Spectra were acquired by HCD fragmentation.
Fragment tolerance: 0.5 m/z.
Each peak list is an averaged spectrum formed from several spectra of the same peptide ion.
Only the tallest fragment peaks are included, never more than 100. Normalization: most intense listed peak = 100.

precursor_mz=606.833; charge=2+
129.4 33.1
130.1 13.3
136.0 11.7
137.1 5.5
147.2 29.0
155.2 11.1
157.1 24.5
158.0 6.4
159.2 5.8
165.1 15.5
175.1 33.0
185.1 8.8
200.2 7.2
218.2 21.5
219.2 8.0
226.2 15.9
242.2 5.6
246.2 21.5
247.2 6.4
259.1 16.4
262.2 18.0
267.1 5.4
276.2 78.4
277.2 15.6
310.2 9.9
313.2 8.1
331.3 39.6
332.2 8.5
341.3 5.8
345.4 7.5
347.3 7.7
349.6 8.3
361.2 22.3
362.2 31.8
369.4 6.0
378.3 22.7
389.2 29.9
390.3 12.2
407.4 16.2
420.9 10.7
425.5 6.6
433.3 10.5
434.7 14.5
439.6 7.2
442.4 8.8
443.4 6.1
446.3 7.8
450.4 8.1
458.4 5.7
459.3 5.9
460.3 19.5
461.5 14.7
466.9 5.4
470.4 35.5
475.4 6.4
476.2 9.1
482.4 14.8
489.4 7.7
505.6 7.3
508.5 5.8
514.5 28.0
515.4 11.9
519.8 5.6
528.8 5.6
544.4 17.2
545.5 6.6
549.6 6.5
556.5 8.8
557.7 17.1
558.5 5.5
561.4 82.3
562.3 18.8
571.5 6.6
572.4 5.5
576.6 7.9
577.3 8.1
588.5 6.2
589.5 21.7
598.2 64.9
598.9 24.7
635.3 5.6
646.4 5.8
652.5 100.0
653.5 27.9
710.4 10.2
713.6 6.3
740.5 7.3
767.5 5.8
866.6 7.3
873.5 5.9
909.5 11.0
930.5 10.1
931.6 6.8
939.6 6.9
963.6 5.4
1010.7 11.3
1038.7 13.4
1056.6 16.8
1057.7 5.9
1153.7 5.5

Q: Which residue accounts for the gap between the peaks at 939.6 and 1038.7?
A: Difference 99.1, in line with valine (V) (residue mass 99.1).

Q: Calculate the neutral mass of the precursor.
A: With 1.00728 as the proton mass, (m/z − 1.00728) × 2 = 1211.651 Da.

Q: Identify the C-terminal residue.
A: Arginine (R)

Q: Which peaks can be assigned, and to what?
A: 129.4 a1, 157.1 y1-H2O, 175.1 y1, 276.2 a2, 345.4 y3, 347.3 a3, 446.3 b4, 458.4 y4, 470.4 b9²⁺, 544.4 b5-NH3, 545.5 b5-NH3 iso1, 561.4 b5, 562.3 b5 iso1, 598.2 prec-H2O²⁺, 635.3 y6-NH3, 652.5 y6, 653.5 y6 iso1, 767.5 y7, 909.5 y9, 939.6 b9, 1038.7 b10, 1056.6 y10, 1057.7 y10 iso1

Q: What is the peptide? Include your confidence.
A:
1. RFAADHGLAVR	99%

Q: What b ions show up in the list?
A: b4, b5, b9 and b10.

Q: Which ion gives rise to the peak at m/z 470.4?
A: m/z 470.4 is b9²⁺: the first 9 residues (RFAADHGLA), charge 2+.